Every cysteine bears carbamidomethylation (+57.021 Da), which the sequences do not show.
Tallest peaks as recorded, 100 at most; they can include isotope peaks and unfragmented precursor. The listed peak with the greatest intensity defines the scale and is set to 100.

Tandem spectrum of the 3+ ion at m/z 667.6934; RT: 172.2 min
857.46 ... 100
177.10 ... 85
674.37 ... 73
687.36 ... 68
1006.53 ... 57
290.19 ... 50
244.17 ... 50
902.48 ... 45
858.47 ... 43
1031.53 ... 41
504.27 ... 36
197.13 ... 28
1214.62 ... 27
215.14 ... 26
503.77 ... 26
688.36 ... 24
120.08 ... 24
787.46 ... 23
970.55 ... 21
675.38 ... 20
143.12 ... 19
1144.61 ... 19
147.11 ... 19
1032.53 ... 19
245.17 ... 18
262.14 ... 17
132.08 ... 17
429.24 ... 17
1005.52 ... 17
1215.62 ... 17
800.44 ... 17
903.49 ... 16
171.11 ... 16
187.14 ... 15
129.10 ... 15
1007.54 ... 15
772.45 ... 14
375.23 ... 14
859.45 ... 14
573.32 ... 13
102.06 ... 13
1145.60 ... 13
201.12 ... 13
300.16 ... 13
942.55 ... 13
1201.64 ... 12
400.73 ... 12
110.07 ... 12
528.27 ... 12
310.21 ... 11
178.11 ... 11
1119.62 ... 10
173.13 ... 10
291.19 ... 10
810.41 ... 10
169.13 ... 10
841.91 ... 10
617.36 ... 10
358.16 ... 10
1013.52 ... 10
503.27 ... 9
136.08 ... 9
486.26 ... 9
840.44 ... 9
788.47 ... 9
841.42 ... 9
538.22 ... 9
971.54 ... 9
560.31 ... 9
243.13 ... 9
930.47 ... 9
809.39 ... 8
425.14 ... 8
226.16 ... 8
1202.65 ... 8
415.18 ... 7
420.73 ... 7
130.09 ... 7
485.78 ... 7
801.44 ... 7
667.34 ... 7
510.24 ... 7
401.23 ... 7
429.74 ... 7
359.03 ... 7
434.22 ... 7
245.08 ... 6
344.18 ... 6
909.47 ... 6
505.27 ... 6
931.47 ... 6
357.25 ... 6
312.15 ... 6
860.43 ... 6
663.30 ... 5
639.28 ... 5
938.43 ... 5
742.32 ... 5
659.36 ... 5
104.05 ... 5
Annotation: 147.11 -> y1; 262.14 -> y2; 375.23 -> y3; 504.27 -> y4; 617.36 -> y5; 674.37 -> y6; 787.46 -> y7; 902.48 -> y8; 1031.53 -> y9; 1144.61 -> y10; 1201.64 -> y11; 573.32 -> b5; 687.36 -> b6; 344.18 -> b6²⁺; 800.44 -> b7; 400.73 -> b7²⁺; 857.46 -> b8; 429.24 -> b8²⁺; 970.55 -> b9; 485.78 -> b9²⁺; 1214.62 -> b11; 129.10 -> y1-H2O; 130.09 -> y1-NH3; 486.26 -> y4-H2O; 1013.52 -> y9-H2O; 840.44 -> b8-NH3; 420.73 -> b8-NH3²⁺; 659.36 -> a6; 772.45 -> a7; 942.55 -> a9; 143.12 -> int LG-CO; 171.11 -> int LG; 215.14 -> int LE-CO; 243.13 -> int LE; 245.08 -> int ED; 300.16 -> int GLE; 358.16 -> int LED; 415.18 -> int GLED; 102.06 -> imm. E; 120.08 -> imm. F; 429.74 -> b8²⁺ M+1; 505.27 -> y4 M+1; 675.38 -> y6 M+1; 688.36 -> b6 M+1; 801.44 -> b7 M+1; 858.47 -> b8 M+1; 903.49 -> y8 M+1; 1032.53 -> y9 M+1; 1145.60 -> y10 M+1; 1202.65 -> y11 M+1; 1215.62 -> b11 M+1
Putative IDs:
* RPFTANLGLEDIGIELDK: 99%
Intensity explained: 59% | Bonds covered: 13 of 17 | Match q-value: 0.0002 | Order taken from the database: R1-A5

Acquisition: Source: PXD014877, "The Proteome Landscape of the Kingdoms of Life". Experimental condition: organism: Gallus gallus; fraction: high-pH fraction 7. The digest was prepared with trypsin. The instrument was Q Exactive, and the fragmentation method was HCD.